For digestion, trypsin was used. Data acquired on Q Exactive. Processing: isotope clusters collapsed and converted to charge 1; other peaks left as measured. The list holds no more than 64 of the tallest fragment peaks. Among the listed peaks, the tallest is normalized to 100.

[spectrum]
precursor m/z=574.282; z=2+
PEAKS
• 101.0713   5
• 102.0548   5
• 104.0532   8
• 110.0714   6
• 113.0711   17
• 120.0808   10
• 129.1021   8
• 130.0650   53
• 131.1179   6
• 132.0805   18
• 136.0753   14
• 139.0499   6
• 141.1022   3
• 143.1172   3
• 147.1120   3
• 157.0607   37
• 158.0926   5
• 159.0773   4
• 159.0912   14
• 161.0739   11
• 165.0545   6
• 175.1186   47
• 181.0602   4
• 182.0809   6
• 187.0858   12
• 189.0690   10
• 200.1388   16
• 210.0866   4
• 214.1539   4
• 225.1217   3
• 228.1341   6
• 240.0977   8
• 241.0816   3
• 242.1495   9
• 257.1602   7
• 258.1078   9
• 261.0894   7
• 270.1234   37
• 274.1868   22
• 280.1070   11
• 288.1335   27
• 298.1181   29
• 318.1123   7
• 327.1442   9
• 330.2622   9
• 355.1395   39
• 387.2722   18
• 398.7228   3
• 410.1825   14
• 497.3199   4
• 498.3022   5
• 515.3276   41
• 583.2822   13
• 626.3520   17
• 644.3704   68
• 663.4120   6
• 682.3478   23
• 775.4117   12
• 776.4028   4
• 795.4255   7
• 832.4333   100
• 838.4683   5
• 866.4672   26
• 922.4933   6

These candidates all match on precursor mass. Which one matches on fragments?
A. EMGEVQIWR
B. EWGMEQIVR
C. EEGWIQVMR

B, EWGMEQIVR. b and y ions matched: 3 for A, 7 for B and 2 for C.

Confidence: very strong
Interpreted peaks: 101.0713: immonium Q; 102.0548: a(1); 104.0532: immonium M; 158.0926: y(1)-NH3; 159.0912: immonium W; 161.0739: int. GM-CO; 175.1186: y(1); 189.0690: int. GM; 214.1539: int. QI-CO; 240.0977: int. EQ-H2O; 242.1495: int. QI; 257.1602: y(2)-NH3; 258.1078: int. EQ; 261.0894: int. ME; 274.1868: y(2); 288.1335: a(2); 298.1181: b(2)-H2O; 318.1123: int. GME; 355.1395: b(3)-H2O; 387.2722: y(3); 497.3199: y(4)-H2O; 498.3022: y(4)-NH3; 515.3276: y(4); 644.3704: y(5); 775.4117: y(6); 832.4333: y(7)